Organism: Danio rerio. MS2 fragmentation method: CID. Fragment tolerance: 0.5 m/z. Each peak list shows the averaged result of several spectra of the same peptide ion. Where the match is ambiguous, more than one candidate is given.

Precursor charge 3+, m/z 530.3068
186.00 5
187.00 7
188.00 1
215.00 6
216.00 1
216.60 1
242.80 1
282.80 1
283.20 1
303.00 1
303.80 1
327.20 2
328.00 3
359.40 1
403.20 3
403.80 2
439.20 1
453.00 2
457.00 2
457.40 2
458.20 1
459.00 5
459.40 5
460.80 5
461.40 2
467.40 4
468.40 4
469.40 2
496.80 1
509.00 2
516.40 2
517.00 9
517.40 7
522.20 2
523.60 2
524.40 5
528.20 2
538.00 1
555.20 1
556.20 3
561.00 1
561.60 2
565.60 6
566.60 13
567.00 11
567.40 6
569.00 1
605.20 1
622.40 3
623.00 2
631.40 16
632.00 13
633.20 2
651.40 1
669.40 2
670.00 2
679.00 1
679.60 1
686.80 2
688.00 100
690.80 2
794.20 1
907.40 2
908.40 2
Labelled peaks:
* 186.00 = y3++
* 403.20 = y7++
* 460.80 = y8++
* 517.00 = y9++
* 566.60 = y10++
* 631.40 = y11++
* 688.00 = y12++
* 459.00 = y12+++
* 215.00 = b2
* 328.00 = b3
* 457.00 = b4
* 556.20 = b5
* 622.40 = y11-H2O++
* 187.00 = a2
* 524.40 = p-H2O+++
Peptide: TLLEVLDSLHPPVR (confident)
Mods: none | Elemental formula: C72H121N19O21 | Monoisotopic mass: 1587.8984 Da | Share of listed intensity explained: 61%